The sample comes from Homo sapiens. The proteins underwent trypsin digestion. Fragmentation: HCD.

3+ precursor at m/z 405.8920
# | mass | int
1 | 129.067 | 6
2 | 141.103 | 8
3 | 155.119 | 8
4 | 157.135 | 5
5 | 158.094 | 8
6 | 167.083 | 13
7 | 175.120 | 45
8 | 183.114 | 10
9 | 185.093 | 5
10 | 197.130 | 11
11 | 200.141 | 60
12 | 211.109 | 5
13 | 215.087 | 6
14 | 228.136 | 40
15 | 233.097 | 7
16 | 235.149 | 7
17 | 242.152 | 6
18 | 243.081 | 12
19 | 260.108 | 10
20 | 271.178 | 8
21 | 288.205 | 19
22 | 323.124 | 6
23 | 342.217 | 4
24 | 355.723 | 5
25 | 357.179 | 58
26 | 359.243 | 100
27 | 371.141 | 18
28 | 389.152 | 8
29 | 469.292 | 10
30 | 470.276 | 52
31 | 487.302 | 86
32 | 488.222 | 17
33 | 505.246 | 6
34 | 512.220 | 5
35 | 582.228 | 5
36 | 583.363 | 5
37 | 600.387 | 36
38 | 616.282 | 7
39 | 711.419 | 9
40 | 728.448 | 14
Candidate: NIEMQLQAIR
Confidence: near certain, 99%
PTMs: none | Molecular formula: C51H90N16O16S | Calculated monoisotopic mass: 1214.6441 Da | Intensity explained: 83% | Bond coverage: 8 of 9 | Neutral mass: 1214.654 Da | Residues whose order the peaks leave open: N1-I2
Identified fragments:
175.120: y1
288.205: y2
359.243: y3
487.302: y4
600.387: y5
728.448: y6
228.136: b2
357.179: b3
488.222: b4
616.282: b5
158.094: y1-NH3
271.178: y2-NH3
342.217: y3-NH3
469.292: y4-H2O
470.276: y4-NH3
583.363: y5-NH3
711.419: y6-NH3
211.109: b2-NH3
200.141: a2
242.152: internal QL
260.108: internal MQ
371.141: internal EMQ-H2O
389.152: internal EMQ